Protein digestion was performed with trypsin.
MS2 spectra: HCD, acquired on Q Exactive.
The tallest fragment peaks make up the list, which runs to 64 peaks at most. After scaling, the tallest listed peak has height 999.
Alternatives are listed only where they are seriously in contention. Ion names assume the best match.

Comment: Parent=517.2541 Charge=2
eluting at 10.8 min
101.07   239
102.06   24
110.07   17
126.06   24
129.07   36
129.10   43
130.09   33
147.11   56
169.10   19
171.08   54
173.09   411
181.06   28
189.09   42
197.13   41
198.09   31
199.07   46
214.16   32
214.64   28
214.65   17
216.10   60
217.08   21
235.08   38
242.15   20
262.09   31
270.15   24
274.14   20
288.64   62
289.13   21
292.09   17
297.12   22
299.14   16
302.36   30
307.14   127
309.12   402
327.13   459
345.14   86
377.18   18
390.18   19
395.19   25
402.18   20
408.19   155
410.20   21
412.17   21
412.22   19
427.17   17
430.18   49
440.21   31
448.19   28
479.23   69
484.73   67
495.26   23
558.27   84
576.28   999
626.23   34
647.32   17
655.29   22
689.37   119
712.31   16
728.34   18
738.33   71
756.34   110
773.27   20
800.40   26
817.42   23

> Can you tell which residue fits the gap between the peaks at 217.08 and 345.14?
They sit 128.06 apart, and that matches glutamine (Q) (residue mass 128.06).

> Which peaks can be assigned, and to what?
y1 +K at 147.11, y2 +C[Carbamidomethyl] at 307.14, y3 +T at 408.19, y4 +A at 479.23, y5 +P at 576.28, y5^2+ at 288.64, y6 +L at 689.37, y7 +Q at 817.42, b2 +ES at 217.08, b3 +Q at 345.14, y1-18 at 129.10, y1-17 at 130.09, y2-18 at 289.13, y3-18 at 390.18, y5-18 at 558.27, y7-17 at 800.40, b2-18 at 199.07, b3-18 at 327.13, b4-18 at 440.21, a1 at 102.06, a2 at 189.09, PA internal at 169.10, AT internal at 173.09, SQ-18 internal at 198.09, QL-28 internal at 214.16, SQ internal at 216.10, QL internal at 242.15, TC[Carbamidomethyl] internal at 262.09, PAT internal at 270.15, PATC[Carbamidomethyl] internal at 430.18, immonium Q at 101.07

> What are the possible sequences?
ESQLPATC[Carbamidomethyl]K
Reliability: 99%

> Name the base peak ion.
m/z 576.28 is due to y5, that is, the last 5 residues (PATCK), charge 1+.

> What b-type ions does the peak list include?
b2 and b3.

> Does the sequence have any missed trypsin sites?
Zero.